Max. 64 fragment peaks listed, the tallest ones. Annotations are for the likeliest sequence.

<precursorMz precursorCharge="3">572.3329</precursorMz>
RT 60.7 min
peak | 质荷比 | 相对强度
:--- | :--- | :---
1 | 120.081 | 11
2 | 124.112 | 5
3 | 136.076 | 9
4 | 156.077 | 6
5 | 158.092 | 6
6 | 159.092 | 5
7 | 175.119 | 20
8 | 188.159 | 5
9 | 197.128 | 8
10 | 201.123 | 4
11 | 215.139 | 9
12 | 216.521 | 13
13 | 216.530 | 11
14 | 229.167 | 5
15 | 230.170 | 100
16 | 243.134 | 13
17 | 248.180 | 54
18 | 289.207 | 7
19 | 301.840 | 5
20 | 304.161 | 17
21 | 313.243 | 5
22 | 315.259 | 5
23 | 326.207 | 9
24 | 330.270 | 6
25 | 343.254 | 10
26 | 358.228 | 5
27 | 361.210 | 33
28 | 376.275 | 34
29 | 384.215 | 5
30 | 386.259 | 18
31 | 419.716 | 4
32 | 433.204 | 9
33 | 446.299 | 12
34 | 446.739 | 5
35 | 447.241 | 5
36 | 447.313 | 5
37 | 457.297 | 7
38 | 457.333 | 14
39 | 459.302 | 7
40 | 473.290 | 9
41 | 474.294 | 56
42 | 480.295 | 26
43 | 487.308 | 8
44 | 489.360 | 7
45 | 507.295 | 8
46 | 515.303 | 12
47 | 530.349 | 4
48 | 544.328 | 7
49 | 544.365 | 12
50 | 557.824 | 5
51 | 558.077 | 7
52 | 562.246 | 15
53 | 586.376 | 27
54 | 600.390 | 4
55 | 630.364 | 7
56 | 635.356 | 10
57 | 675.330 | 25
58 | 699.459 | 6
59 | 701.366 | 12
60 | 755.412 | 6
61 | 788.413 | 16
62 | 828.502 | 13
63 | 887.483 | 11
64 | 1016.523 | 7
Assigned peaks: y1 175.119, y2 304.161, y3 433.204, y4 562.246, y5 675.330, y6 788.413, y7 887.483, y8 1016.523, b2 457.333, b2++ 229.167, b3 586.376, b4 699.459, b5 828.502, y1-NH3 158.092, int K[TMT6plex]EL 600.390, whole tag 230.170
Proposed peptide: VK[TMT6plex]ELEVLLEEER
Reliability: very strong
Modifications: a TMT 6/10/11-plex tag on K2 | Calculated mass: 1713.9716 Da | Error: +3.1 ppm | From protein: Paramyosin (A0A286QYA2) | Residues: 573-584 | Residues the ladder does not order: V1-K2

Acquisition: The sample originates from Haliotis discus hannai. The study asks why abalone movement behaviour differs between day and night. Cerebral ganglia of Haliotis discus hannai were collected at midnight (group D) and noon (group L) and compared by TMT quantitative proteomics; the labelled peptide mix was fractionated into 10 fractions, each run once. Protein cleavage by trypsin. Acquisition details: instrument LTQ FT, fragmentation HCD.